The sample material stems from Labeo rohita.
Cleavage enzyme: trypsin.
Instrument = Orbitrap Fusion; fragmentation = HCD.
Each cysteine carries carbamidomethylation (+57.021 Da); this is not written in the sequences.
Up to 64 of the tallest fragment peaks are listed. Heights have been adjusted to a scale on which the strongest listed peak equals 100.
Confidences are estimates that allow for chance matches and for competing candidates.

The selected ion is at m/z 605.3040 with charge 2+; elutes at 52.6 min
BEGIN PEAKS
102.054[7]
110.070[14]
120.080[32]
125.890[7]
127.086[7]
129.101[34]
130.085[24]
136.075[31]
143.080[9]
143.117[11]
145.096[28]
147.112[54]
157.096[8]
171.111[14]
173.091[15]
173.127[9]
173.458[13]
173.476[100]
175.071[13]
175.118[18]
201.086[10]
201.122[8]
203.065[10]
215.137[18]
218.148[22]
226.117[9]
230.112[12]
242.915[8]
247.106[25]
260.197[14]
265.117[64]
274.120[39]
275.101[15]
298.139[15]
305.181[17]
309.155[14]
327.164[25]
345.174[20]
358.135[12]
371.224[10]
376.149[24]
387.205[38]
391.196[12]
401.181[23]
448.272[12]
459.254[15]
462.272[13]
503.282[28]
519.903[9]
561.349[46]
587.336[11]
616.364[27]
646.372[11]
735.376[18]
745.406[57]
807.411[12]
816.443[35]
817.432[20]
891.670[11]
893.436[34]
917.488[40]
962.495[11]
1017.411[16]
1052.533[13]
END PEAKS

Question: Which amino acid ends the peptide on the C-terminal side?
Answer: It is lysine (K).

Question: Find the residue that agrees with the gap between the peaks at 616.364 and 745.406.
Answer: That is a gap of 129.042, so it matches glutamate (E) (residue mass 129.043).

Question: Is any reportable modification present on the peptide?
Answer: None to report.

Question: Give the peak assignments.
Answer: 147.112 -> y1 +K | 260.197 -> y2 +L | 503.282 -> y4 +DQ | 616.364 -> y5 +I | 745.406 -> y6 +E | 816.443 -> y7 +A | 917.488 -> y8 +T | 459.254 -> y8++ | 129.101 -> y1-H2O | 130.085 -> y1-NH3 | 371.224 -> y3-NH3 | 275.101 -> b2-H2O | 376.149 -> b3-H2O | 102.054 -> a1 | 265.117 -> a2 | 136.075 -> imm Y

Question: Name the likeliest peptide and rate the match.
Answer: EYTAEIDQLK
Certainty: 99%